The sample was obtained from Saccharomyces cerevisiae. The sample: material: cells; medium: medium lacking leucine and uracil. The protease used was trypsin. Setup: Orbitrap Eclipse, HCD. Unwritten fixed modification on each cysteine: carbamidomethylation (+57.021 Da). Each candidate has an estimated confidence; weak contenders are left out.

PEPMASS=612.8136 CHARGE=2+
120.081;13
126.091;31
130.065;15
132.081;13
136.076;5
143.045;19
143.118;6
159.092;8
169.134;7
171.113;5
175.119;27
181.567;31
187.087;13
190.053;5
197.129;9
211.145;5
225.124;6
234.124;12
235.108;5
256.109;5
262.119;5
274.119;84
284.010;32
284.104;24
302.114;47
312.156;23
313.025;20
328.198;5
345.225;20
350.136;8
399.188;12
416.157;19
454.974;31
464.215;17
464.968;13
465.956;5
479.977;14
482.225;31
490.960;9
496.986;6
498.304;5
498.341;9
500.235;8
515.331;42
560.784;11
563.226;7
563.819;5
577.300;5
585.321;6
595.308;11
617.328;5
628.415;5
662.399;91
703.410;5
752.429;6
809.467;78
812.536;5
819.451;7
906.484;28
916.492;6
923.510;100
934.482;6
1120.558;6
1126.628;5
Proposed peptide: DWNFFK[Acetyl]K[Acetyl]R, highly likely, 90%
Monoisotopic mass: 1223.6087 Da
Precursor mass error: +3.2 ppm
Share of listed intensity explained: 58%
Cleavages seen: 6 of 7
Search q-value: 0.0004
Observed mass: 1223.613 Da
Order not shown by the fragments: D1-W2
Fragment annotation: y(1) = 175.119, y(2) = 345.225, y(3) = 515.331, y(4) = 662.399, y(5) = 809.467, y(6) = 923.510, b(2) = 302.114, b(3) = 416.157, b(4) = 563.226, y(2)-NH3 = 328.198, y(3)-NH3 = 498.304, y(6)-NH3 = 906.484, b(2)-H2O = 284.104, a(2) = 274.119, NF-CO internal = 234.124, NF internal = 262.119, immonium F = 120.081, immonium K(ac)-NH3 = 126.091, immonium K(ac) = 143.118, immonium W = 159.092